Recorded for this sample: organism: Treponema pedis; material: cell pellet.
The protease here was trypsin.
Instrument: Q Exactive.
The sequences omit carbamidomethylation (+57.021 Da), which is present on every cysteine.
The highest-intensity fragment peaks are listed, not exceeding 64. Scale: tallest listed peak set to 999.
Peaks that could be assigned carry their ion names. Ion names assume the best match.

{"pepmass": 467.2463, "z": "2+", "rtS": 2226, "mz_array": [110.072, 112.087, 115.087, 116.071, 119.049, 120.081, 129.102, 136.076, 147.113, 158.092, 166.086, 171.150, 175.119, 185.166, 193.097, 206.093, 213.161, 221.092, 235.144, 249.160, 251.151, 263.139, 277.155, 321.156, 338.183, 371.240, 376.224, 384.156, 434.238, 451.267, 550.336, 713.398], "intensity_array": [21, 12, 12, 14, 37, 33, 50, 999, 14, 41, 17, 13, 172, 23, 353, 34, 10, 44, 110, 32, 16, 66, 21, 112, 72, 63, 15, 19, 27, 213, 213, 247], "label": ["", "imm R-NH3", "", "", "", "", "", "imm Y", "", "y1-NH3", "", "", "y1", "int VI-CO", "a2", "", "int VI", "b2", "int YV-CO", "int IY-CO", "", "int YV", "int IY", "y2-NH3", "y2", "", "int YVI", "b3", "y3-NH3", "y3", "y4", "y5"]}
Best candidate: GYYVIYR
Reliability: 0.99
Other contenders: none found
Modifications: none | Precursor mass error: +2.6 ppm | Share of listed intensity explained: 90% | Cleavages seen: 5 of 6 | Measured neutral mass: 932.478 Da